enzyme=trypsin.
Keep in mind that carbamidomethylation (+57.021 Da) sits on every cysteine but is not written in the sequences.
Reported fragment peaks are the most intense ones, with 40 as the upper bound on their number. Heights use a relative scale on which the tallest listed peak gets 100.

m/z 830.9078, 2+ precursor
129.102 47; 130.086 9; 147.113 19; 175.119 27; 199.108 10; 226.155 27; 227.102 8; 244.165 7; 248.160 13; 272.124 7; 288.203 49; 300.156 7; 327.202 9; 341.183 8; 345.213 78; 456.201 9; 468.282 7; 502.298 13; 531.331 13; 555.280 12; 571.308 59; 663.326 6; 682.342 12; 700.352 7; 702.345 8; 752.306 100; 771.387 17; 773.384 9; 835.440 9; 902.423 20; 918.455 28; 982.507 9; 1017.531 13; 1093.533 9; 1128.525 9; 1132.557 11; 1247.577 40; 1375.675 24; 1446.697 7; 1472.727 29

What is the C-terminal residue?
Lysine, symbol K.

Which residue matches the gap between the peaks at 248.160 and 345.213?
Gap of 97.053 observed, consistent with residue mass 97.053 for proline (P).

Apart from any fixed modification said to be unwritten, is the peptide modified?
The answer is no.

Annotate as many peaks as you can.
147.113 y1, 248.160 y2, 345.213 y3, 571.308 y5, 700.352 y6, 771.387 y7, 918.455 y8, 1017.531 y9, 1132.557 y10, 1247.577 y11, 1375.675 y12, 1472.727 y13, 129.102 y1-18, 130.086 y1-17, 327.202 y3-18, 682.342 y6-18, 199.108 internal-TP, 226.155 internal-PK, 227.102 internal-EP, 341.183 internal-PKD, 555.280 internal-PKDDV, 702.345 internal-PKDDVF

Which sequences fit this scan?
STPKDDVFAEPEPTK
Confidence: 0.99

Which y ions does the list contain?
y1, y2, y3, y5, y6, y7, y8, y9, y10, y11, y12 and y13.

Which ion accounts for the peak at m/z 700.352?
The m/z 700.352 peak is y6, meaning the last 6 residues (EPEPTK), charge 1+.